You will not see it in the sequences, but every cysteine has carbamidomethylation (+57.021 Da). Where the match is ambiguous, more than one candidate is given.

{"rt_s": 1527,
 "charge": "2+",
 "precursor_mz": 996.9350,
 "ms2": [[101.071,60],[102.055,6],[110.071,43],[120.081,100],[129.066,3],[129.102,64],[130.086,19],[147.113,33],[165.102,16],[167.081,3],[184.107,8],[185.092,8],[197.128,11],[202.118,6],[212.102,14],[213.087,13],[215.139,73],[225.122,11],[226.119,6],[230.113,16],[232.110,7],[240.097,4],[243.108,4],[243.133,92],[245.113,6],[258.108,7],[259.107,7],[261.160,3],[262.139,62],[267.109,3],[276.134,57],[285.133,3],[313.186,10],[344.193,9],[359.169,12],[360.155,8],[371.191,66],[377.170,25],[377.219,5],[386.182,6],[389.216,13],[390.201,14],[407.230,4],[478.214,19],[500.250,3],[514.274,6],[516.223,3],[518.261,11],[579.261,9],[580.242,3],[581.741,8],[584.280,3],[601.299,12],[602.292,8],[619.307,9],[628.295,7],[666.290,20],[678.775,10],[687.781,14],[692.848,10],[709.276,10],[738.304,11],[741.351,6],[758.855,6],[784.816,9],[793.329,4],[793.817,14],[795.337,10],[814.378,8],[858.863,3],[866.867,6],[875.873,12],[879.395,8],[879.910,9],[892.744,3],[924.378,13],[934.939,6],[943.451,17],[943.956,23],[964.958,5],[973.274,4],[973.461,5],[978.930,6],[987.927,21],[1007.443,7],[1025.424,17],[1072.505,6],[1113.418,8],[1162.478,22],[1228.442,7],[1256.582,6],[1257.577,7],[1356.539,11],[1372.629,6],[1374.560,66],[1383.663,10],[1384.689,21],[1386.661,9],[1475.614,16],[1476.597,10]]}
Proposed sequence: ELFQTPDHTEESTTDDK
Certainty: confident, 99%
Modified residues: none
Calculated monoisotopic mass: 1991.8596 Da
Mass error: -2.1 ppm
Explained intensity: 70%
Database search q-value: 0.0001
Protein: Proliferation marker protein Ki-67 (MKI67, P46013)
Protein positions: 2081-2097
Taxon: Homo sapiens
Measured neutral mass: 1991.855 Da
Fragment ions: [(147.113, "y1"), (262.139, "y2"), (377.170, "y3"), (478.214, "y4"), (579.261, "y5"), (666.290, "y6"), (795.337, "y7"), (924.378, "y8"), (1025.424, "y9"), (1162.478, "y10"), (581.741, "y10++"), (1374.560, "y12"), (687.781, "y12++"), (1475.614, "y13"), (738.304, "y13++"), (875.873, "y15++"), (243.133, "b2"), (390.201, "b3"), (518.261, "b4"), (619.307, "b5"), (129.102, "y1-H2O"), (130.086, "y1-NH3"), (245.113, "y2-NH3"), (1356.539, "y12-H2O"), (678.775, "y12-H2O++"), (793.329, "y14-H2O++"), (793.817, "y14-NH3++"), (866.867, "y15-H2O++"), (225.122, "b2-H2O"), (500.250, "b4-H2O"), (601.299, "b5-H2O"), (102.055, "a1"), (215.139, "a2"), (987.927, "precursor-H2O++"), (185.092, "int. PD-CO"), (202.118, "int. QT-CO"), (212.102, "int. QT-H2O"), (213.087, "int. PD"), (230.113, "int. QT"), (261.160, "int. LF"), (276.134, "int. FQ"), (389.216, "int. LFQ"), (709.276, "int. PDHTEE"), (101.071, "imm. Q"), (110.071, "imm. H"), (120.081, "imm. F")]

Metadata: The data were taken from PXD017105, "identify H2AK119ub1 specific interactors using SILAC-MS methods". The biological material was derived from Homo sapiens. Sample details: strain: HEK293T; material: nuclear extract pull-down; extract: mononucleosome pull-down, in-gel digest; bait: H2AK119ub1 mononucleosome and unmodified H2A mononucleosome mixed. Protease for the digest: trypsin. Note that the data were acquired on Q Exactive with HCD fragmentation.